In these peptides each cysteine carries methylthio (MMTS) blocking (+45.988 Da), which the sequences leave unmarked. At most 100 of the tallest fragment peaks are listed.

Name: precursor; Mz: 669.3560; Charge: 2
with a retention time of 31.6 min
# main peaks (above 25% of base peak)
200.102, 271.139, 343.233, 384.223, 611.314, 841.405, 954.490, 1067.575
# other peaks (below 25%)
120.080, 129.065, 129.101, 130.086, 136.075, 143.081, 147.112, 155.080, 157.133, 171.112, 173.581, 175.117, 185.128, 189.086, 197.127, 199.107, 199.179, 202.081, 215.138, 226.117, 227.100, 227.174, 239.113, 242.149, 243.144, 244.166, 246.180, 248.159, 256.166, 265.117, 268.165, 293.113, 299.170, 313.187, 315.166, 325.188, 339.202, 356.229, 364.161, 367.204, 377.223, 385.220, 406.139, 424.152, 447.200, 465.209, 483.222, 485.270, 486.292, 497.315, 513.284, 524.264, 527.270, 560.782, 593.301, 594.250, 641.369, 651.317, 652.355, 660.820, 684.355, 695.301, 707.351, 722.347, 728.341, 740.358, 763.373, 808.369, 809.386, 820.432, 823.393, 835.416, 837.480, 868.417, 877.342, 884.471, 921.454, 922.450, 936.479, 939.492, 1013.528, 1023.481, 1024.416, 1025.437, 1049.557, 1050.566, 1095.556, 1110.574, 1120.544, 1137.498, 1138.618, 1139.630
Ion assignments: 954.490 is y8; 841.405 is y7; 271.139 is b4; 611.314 is y5; 200.102 is b3; 1067.575 is y9; 384.223 is b5; 243.144 is a4; 385.220 is y3; 356.229 is a5; 147.112 is y1; 129.065 is b2; 936.479 is y8-18; 740.358 is y6; 129.101 is y1-18; 722.347 is y6-18; 823.393 is y7-18; 593.301 is y5-18; 197.127 is int(IT-18); 465.209 is int(PEHT); 364.161 is int(PEH); 215.138 is int(IT); 185.128 is int(AI); 1138.618 is y10; 367.204 is y3-18; 130.086 is y1-17; 239.113 is int(HT); 256.166 is int(AAI); 1050.566 is y9-17; 497.315 is b6; 1049.557 is y9-18; 199.179 is int(II-28); 143.081 is int(AA); 227.174 is int(II); 157.133 is int(AI-28); 248.159 is y2
Possible peptides:
1. GAAAIITEPEHTK - 99%
Chemical formula: C58H96N16O20
Monoisotopic mass: 1336.6987 Da
Mass error: -0.9 ppm
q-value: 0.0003
Protein match: Protein RCC2 (Rcc2, Q8BK67)
Organism: Mus musculus
Measured neutral mass: 1336.697 Da
Order taken from the database: G1-A2, P9-E10

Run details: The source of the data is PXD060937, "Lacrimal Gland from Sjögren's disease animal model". Organism of origin: Mus musculus. Lacrimal glands lysed in 8 M urea buffer, sonicated; 200 µg protein digested with trypsin/Lys-C on S-Trap; nanoLC (C18, 120 min gradient) on Orbitrap Fusion, DDA top-20 HCD, label-free quantitation. Sample conditions: material: lacrimal gland; strain: NOR/LtJ (NOD-derived); health: Sjögren's disease model (dry eye); time: 38 weeks of age; extract: urea lysate, S-Trap tryptic digest. Protease for the digest: trypsin. Data were collected with HCD fragmentation on Orbitrap Fusion ETD.